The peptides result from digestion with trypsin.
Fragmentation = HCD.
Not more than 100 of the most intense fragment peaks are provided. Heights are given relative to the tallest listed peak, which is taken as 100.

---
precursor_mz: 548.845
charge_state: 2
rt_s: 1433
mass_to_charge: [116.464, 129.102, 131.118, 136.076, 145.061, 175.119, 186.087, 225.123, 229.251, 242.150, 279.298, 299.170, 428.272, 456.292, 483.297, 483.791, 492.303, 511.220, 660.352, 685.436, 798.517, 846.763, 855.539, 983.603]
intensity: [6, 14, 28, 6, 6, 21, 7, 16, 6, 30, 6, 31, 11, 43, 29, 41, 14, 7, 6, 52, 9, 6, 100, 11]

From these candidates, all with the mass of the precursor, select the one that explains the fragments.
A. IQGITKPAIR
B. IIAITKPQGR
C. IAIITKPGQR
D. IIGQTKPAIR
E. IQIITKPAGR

A, i.e. IQGITKPAIR.

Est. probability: 99%
Annotated peaks: y1 (175.119), int. QG (186.087), b2-NH3 (225.123), b2 (242.150), b3 (299.170), y8²⁺ (428.272), y4 (456.292), y9-H2O²⁺ (483.297), y9-NH3²⁺ (483.791), y9²⁺ (492.303), y6 (685.436), y7 (798.517), y8 (855.539), y9 (983.603)